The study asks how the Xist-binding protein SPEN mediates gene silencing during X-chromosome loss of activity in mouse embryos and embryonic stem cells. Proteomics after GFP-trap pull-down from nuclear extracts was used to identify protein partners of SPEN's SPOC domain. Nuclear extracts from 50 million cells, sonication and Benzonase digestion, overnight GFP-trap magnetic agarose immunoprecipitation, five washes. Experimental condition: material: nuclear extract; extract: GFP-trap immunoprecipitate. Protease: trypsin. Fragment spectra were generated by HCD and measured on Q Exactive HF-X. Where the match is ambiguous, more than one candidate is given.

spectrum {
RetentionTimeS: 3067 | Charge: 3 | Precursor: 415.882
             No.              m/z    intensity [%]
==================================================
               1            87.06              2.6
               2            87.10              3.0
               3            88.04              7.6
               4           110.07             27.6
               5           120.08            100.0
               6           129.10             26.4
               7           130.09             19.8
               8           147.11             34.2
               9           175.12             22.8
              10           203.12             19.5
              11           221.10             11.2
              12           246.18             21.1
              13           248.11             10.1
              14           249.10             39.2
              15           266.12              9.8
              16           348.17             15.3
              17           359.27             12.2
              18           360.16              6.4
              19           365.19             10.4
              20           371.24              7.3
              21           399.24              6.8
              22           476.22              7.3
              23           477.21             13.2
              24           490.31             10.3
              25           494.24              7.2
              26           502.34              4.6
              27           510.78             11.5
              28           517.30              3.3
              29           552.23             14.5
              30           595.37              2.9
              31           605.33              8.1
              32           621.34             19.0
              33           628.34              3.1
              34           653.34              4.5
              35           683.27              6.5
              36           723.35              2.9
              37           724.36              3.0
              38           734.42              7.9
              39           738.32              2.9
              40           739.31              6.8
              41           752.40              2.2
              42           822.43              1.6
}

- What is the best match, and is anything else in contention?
  QHVEFDMLVK
Confidence: 99%

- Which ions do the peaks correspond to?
  147.11 = y1+ | 246.18 = y2+ | 359.27 = y3+ | 490.31 = y4+ | 605.33 = y5+ | 752.40 = y6+ | 266.12 = b2+ | 365.19 = b3+ | 494.24 = b4+ | 129.10 = y1-H2O+ | 130.09 = y1-NH3+ | 248.11 = b2-H2O+ | 249.10 = b2-NH3+ | 348.17 = b3-NH3+ | 476.22 = b4-H2O+ | 477.21 = b4-NH3+ | 738.32 = b6-H2O+ | 739.31 = b6-NH3+ | 360.16 = DML internal | 88.04 = D immonium | 110.07 = H immonium | 120.08 = F immonium

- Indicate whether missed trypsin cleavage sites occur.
  Missed sites: 0.

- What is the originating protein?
  Integrator complex subunit 13 (IntS13, Q8QZV7), residues 26 to 35.